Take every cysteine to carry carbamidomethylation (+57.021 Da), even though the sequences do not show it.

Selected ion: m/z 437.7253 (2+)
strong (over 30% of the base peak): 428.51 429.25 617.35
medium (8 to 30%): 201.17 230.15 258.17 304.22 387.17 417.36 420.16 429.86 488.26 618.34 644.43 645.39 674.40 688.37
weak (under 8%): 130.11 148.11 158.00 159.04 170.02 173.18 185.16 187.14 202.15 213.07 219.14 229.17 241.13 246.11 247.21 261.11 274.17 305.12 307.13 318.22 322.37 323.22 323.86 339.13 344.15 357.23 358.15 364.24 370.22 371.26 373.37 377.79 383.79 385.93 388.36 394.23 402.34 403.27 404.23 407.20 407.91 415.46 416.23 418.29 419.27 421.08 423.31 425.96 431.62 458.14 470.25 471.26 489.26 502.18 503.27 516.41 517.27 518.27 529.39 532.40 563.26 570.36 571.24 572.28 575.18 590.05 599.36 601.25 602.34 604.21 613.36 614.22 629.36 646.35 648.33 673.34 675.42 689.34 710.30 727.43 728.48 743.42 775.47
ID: WAEALRE, probability 99%
Modified residues: none | Cleavages seen: 6 of 6 | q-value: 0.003 | Source protein: V-type proton ATPase catalytic subunit A (ATP6V1A, P38606) | Position in protein: 354-360 | Protein's organism: Homo sapiens | Cleavage: one end was not made by the enzyme | Order taken from the database: none
Explained peaks:
a_2	230.15
b_2	258.17
y_2	304.22
b_3	387.17
b_3 13C	388.36
y_3	417.36
y_3 13C	418.29
precursor-H2O^2+	428.51
b_4	458.14
y_4	488.26
y_4 13C	489.26
y_5-H2O	599.36
y_5	617.35
y_5 13C	618.34
y_6	688.37
y_6 13C	689.34
b_6	727.43
b_6 13C	728.48

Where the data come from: Source species: Homo sapiens. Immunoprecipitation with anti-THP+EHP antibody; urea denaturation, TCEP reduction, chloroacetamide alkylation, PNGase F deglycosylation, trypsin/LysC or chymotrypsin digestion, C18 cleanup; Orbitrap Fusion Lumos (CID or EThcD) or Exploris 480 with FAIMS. Enzyme: trypsin. The fragmentation method was CID. Fragment m/z values are accurate only to about 0.5.